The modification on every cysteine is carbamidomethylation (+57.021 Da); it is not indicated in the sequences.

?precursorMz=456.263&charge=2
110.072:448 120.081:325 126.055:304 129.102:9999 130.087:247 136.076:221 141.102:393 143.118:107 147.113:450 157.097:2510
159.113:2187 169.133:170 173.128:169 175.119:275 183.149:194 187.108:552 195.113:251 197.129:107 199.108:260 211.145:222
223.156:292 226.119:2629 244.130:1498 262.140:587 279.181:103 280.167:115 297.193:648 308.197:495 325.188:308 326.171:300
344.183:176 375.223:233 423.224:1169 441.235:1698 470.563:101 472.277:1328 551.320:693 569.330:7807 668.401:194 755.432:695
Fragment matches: 147.113 = y1; 262.140 = y2; 375.223 = y3; 472.277 = y4; 569.330 = y5; 668.401 = y6; 755.432 = y7; 157.097 = b2; 244.130 = b3; 130.087 = y1-17; 551.320 = y5-18; 226.119 = b3-18; 325.188 = b4-18; 129.102 = a2; 159.113 = int VS-28; 169.133 = int VP-28; 183.149 = int PL-28; 187.108 = int VS; 195.113 = int PP; 197.129 = int VP; 211.145 = int PL; 308.197 = int PPL; 326.171 = int PLD; 423.224 = int PPLD
Candidate peptides:
  GVSVPPLDK	very high, 99%
Elemental formula: C41H70N10O13; Theoretical neutral mass: 910.5124 Da; Precursor neutral mass: 910.511 Da; Stretches of unproven order: G1-V2

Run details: Protein digestion was performed with trypsin. Instrument used: Q Exactive.